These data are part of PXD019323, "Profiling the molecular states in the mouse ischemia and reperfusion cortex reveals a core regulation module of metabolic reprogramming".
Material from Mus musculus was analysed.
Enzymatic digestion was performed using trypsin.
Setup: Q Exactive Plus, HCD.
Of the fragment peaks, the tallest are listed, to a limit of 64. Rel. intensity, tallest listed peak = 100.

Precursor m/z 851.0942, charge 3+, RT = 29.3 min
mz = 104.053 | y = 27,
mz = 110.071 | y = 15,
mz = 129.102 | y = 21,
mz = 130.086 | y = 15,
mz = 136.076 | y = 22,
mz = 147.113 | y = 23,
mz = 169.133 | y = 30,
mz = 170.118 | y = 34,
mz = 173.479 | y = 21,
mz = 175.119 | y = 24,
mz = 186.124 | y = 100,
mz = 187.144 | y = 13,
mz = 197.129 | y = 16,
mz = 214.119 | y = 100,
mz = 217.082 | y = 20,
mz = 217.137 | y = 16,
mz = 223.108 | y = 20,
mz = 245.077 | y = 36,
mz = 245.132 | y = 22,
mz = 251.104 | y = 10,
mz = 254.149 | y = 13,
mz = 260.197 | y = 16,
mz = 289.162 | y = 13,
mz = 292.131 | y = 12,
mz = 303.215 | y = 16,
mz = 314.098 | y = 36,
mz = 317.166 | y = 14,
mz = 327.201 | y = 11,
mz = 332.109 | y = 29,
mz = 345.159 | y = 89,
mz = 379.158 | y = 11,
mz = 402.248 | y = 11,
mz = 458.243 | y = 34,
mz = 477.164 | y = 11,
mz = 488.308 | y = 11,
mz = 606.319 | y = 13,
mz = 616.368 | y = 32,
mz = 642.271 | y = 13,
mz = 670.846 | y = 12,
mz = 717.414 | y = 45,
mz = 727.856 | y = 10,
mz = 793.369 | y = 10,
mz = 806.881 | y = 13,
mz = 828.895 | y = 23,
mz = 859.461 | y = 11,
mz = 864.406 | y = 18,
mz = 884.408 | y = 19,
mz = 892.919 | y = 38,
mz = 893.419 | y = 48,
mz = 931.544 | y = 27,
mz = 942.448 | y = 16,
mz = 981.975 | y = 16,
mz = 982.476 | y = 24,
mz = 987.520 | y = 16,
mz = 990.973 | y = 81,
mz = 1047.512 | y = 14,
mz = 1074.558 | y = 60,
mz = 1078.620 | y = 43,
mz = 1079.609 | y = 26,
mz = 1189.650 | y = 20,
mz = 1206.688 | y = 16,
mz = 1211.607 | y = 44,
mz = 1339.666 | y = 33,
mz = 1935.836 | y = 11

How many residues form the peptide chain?
Its length is 23 residues.

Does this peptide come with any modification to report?
Yes: hydroxyisobutyrylation on K20.

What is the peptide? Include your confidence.
NVMLLPVGSADDGAHSQNEK(hib)LNR (prob. 90%)

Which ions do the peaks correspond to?
104.05 (imm(M)), 110.07 (imm(H)), 169.13 (PV-28 internal), 175.12 (y1), 186.12 (a2), 197.13 (PV internal), 214.12 (b2), 217.14 (ML-28 internal), 245.13 (ML internal), 254.15 (PVG internal), 289.16 (y2), 317.17 (a3), 345.16 (b3), 402.25 (y3), 458.24 (b4), 606.32 (y9(2+)), 616.37 (y4), 727.86 (y12(2+)), 859.46 (y6), 864.41 (y15(2+)), 884.41 (y16-17(2+)), 892.92 (y16(2+)), 893.42 (y16(2+) isotope), 942.45 (y17(2+)), 981.98 (y18-18(2+)), 982.48 (y18-17(2+)), 987.52 (y7), 990.97 (y18(2+)), 1047.51 (y19(2+)), 1074.56 (y8), 1211.61 (y9), 1339.67 (y11)

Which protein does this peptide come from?
Cytosolic non-specific dipeptidase (Cndp2, Q9D1A2), residues 431 to 453.

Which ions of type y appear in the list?
y1, y2, y3, y4, y6, y7, y8, y9, y11, y12, y15, y16, y17, y18 and y19.